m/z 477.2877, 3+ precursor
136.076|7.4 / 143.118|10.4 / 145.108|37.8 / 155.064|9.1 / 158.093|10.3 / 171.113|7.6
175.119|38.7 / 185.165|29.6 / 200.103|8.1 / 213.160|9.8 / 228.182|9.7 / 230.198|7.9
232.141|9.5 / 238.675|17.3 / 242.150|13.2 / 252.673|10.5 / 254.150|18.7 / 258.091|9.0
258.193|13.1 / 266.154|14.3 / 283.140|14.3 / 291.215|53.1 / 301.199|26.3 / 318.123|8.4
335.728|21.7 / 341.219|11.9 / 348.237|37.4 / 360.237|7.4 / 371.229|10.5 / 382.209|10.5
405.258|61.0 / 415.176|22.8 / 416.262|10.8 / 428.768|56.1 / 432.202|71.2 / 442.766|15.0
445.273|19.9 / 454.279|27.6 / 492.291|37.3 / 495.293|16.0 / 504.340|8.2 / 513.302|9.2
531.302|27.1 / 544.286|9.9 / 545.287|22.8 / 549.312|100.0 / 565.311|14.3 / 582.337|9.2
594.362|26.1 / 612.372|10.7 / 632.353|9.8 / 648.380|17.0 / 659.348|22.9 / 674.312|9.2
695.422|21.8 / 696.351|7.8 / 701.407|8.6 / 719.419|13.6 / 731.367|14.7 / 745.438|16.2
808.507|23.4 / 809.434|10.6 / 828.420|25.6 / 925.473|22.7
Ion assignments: 291.215 is y1+ +K(+144.10), 348.237 is y2+ +G, 405.258 is y3+ +G, 492.291 is y4+ +S, 549.312 is y5+ +G, 648.380 is y6+ +V, 719.419 is y7+ +A, 213.160 is b2+ +VL, 341.219 is b3+ +Q, 513.302 is b5+ +AT, 612.372 is b6+ +V, 531.302 is y5-H2O+, 266.154 is y5-H2O++, 701.407 is y7-H2O+, 495.293 is b5-H2O+, 594.362 is b6-H2O+, 185.165 is a2+, 371.229 is internal ATVV, 145.108 is cleaved tag
Leading candidate: VLQATVVAVGSGGK(+144.10)
Confidence in the match: 99%
PTMs: an iTRAQ 4-plex tag on K14
Error: -0.7 ppm
Bonds covered: 11 of 13
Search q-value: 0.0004
Observed mass: 1428.841 Da

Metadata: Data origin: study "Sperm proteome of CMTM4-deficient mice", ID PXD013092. Organism of origin: Mus musculus. Digestion was done with trypsin. Data acquired on Q Exactive.